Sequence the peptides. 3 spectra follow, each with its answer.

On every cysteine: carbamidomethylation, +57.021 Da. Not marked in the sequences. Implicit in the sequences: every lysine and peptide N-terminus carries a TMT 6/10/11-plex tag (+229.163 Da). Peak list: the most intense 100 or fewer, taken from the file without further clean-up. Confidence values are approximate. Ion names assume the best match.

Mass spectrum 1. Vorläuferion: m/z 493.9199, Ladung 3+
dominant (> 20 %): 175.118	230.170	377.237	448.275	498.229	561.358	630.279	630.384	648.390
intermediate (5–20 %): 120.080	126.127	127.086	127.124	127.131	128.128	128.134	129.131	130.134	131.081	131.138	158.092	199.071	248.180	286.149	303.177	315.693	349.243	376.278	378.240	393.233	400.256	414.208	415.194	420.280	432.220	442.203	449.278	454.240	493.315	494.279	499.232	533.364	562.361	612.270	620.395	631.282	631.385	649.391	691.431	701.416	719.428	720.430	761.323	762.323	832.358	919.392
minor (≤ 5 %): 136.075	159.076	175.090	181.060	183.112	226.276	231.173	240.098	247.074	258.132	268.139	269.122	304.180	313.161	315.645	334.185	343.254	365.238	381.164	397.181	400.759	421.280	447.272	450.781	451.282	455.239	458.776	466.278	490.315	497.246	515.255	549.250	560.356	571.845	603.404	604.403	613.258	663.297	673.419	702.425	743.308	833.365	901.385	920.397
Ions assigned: 175.118 (y1) | 761.323 (y6) | 381.164 (y6++) | 832.358 (y7) | 919.392 (y8) | 343.254 (b1) | 561.358 (b3) | 648.390 (b4) | 719.428 (b5) | 158.092 (y1-NH3) | 743.308 (y6-H2O) | 901.385 (y8-H2O) | 630.384 (b4-H2O) | 701.416 (b5-H2O) | 533.364 (a3) | 620.395 (a4) | 691.431 (a5) | 120.080 (F immonium) | 230.170 (intact tag) | 126.127 (reporter) | 127.124 (reporter) | 127.131 (reporter) | 128.128 (reporter) | 128.134 (reporter) | 129.131 (reporter) | 130.134 (reporter) | 131.138 (reporter) | 231.173 (intact tag M+1) | 562.361 (b3 M+1) | 631.385 (b4-H2O M+1) | 649.391 (b4 M+1) | 702.425 (b5-H2O M+1) | 720.430 (b5 M+1) | 762.323 (y6 M+1) | 833.365 (y7 M+1) | 920.397 (y8 M+1)
Best hit: LAFSAVCPDDR - fairly high
Formula: C61[13C]4H103N16[15N]O20S
Bond coverage: 5 of 10
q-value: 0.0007
Residues the ladder does not order: A2-F3, V6-D10

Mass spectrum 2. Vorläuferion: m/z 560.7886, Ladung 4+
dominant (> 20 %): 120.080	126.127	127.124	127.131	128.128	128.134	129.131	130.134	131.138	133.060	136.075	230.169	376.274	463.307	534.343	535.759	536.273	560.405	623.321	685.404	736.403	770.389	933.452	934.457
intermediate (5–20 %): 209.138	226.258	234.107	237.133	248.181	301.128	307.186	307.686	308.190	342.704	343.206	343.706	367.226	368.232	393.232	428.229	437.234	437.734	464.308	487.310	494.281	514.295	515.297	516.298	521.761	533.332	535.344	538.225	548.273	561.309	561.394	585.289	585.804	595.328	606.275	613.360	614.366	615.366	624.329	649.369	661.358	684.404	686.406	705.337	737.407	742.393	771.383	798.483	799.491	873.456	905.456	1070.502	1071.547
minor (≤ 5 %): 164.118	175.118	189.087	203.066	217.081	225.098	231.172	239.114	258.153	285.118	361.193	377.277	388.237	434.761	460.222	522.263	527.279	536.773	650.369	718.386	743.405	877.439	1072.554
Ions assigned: 376.274 (y1) | 463.307 (y2) | 534.343 (y3) | 649.369 (y4) | 736.403 (y5) | 873.456 (y6) | 437.234 (y6++) | 393.232 (b1) | 494.281 (b2) | 623.321 (b3) | 770.389 (b4) | 933.452 (b5) | 1070.502 (b6) | 535.759 (b6++) | 585.289 (b7++) | 718.386 (y5-H2O) | 428.229 (y6-H2O++) | 527.279 (y8-H2O++) | 595.328 (a3) | 742.393 (a4) | 905.456 (a5) | 203.066 (int SD) | 209.138 (int HV-CO) | 225.098 (int HS) | 237.133 (int HV) | 239.114 (int TH) | 301.128 (int YH) | 538.225 (int PTHSD) | 120.080 (F immonium) | 136.075 (Y immonium) | 230.169 (intact tag) | 126.127 (reporter) | 127.124 (reporter) | 127.131 (reporter) | 128.128 (reporter) | 128.134 (reporter) | 129.131 (reporter) | 130.134 (reporter) | 131.138 (reporter) | 231.172 (intact tag M+1) | 377.277 (y1 M+1) | 437.734 (y6++ M+1) | 464.308 (y2 M+1) | 535.344 (y3 M+1) | 624.329 (b3 M+1) | 650.369 (y4 M+1) | 737.407 (y5 M+1) | 934.457 (b5 M+1)
Best hit: YTEFYHVPTHSDASK - high
Formula: C97[13C]8H152N22[15N]2O30
Bond coverage: 13 of 14
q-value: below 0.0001
Residues the ladder does not order: P8-T9

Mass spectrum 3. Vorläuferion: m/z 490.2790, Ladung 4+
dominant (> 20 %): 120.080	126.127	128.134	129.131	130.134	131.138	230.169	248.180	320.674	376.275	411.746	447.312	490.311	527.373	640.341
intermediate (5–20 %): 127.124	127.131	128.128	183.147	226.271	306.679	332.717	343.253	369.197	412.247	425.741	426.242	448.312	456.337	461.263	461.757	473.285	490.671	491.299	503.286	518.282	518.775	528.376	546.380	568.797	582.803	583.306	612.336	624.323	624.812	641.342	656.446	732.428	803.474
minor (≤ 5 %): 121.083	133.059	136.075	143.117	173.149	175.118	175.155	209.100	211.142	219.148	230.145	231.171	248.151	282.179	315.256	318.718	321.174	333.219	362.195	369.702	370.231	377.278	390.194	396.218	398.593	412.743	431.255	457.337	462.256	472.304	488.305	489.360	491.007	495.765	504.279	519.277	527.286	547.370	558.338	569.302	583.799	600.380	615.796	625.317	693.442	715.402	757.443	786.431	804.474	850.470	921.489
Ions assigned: 376.275 (y1) | 447.312 (y2) | 546.380 (y3) | 693.442 (y4) | 390.194 (b1) | 503.286 (b2) | 640.341 (b3) | 320.674 (b3++) | 369.197 (b4++) | 850.470 (b5) | 425.741 (b5++) | 461.263 (b6++) | 518.282 (b7++) | 582.803 (b8++) | 624.323 (b9-H2O++) | 624.812 (b9-NH3++) | 183.147 (int PL-CO) | 211.142 (int PL) | 282.179 (int PLA) | 120.080 (F immonium) | 230.169 (intact tag) | 126.127 (reporter) | 127.124 (reporter) | 127.131 (reporter) | 128.128 (reporter) | 128.134 (reporter) | 129.131 (reporter) | 130.134 (reporter) | 131.138 (reporter) | 121.083 (F immonium M+1) | 231.171 (intact tag M+1) | 321.174 (b3++ M+1) | 369.702 (b4++ M+1) | 377.278 (y1 M+1) | 426.242 (b5++ M+1) | 448.312 (y2 M+1) | 583.306 (b8++ M+1) | 625.317 (b9-NH3++ M+1) | 641.342 (b3 M+1)
Best hit: CLHPLANETFVAK - high
Formula: C83[13C]8H146N20[15N]2O23S
Bond coverage: 12 of 12
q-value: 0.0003
Residues the ladder does not order: none

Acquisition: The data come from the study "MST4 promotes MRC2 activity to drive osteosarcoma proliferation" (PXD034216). Source species: Homo sapiens. The study examines how the kinase MST4 drives osteosarcoma cell proliferation. SaOS-2 osteosarcoma cells overexpressing MST4 were compared with empty-vector control cells (three dish replicates each) by TMT-labelled quantitative proteomics, with follow-up PRM validation and siRNA knockdown of candidate proteins. Experimental condition: strain: SaOS-2; material: osteosarcoma cells; tmt mix: MST4 overexpression and empty vector control, three replicates each. Protease for the digest: trypsin. Acquired on Orbitrap Fusion with HCD.